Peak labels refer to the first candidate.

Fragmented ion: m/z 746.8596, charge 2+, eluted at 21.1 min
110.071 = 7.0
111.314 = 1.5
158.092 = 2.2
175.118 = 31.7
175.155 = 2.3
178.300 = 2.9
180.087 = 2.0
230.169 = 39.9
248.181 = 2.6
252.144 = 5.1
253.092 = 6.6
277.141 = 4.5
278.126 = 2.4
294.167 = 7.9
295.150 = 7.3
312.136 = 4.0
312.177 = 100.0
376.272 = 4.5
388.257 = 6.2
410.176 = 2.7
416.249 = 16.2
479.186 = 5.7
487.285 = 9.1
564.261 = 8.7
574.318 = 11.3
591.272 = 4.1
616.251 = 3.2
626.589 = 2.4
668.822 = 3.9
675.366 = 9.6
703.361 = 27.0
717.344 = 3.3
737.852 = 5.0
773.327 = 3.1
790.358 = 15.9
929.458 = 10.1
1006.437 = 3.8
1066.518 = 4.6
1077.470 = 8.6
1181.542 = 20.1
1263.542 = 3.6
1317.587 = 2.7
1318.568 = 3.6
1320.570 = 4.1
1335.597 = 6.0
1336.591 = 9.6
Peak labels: 175.118 -> y1, 312.177 -> y2, 564.261 -> y4, 790.358 -> y6, 1006.437 -> y8, 1077.470 -> y9, 416.249 -> b1, 487.285 -> b2, 574.318 -> b3, 703.361 -> b4, 929.458 -> b6, 1066.518 -> b7, 1181.542 -> b8, 591.272 -> b8^2+, 158.092 -> y1-NH3, 294.167 -> y2-H2O, 295.150 -> y2-NH3, 410.176 -> y3-NH3, 773.327 -> y6-NH3, 388.257 -> a1, 675.366 -> a4, 737.852 -> parent-H2O^2+, 253.092 -> int(HD), 479.186 -> int(PEHD), 616.251 -> int(PEHDH), 110.071 -> imm H, 230.169 -> cleaved tag
Possible sequences:
1. (+229.16)-WASEPEHDHR, probability 99%
PTMs: a TMT 6/10/11-plex tag on the N-terminus
Molecular formula: C62[13C]4H94N19[15N]O20
Error: -0.8 ppm
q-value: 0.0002
Neutral mass: 1491.705 Da
Residues whose order the peaks leave open: P5-E6

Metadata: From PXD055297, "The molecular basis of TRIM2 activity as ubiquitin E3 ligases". Organisms in this study: Homo sapiens and Mus musculus. Conditions of this sample: method: TMT isobaric labelling, high pH reversed-phase fractionation, nanoLC-MS/MS DDA; fraction: fraction 7. Digest: trypsin. Fragmentation was done with HCD.